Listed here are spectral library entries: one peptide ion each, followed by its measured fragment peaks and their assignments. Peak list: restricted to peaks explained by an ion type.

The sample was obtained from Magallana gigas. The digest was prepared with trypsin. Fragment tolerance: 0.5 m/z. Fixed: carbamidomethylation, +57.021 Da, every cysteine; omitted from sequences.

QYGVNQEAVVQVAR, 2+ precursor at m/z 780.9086
431.25		3 = b4-NH3
473.31		12 = y4
572.38		15 = y5
573.35		3 = y5 13C
671.47		7 = y6
673.35		5 = b6-NH3
742.49		9 = y7
743.42		3 = y7 13C
772.14		100 = precursor-H2O++
802.34		5 = b7-NH3
871.53		8 = y8
873.43		4 = b8-NH3
972.45		6 = b9-NH3
973.43		3 = b9-NH3 13C
999.55		5 = y9
1113.51		12 = y10
1114.57		6 = y10 13C
1269.67		5 = y12
1270.76		4 = y12 13C
Posterior probability: 0.99

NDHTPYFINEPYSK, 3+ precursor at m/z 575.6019
369.30		15 = y6++
425.88		35 = y7++
438.33		38 = b7++
494.52		100 = b8++
499.32		15 = y8++ or y12+++
551.90		30 = b9++
616.43		33 = b10++
623.32		25 = y5
720.32		15 = y6-NH3
728.32		16 = b6
737.34		100 = y6
738.37		31 = y6 13C
789.92		15 = b13++
806.03		30 = y13++
850.36		22 = y7
875.31		42 = b7
876.31		13 = b7 13C
Posterior probability: 0.99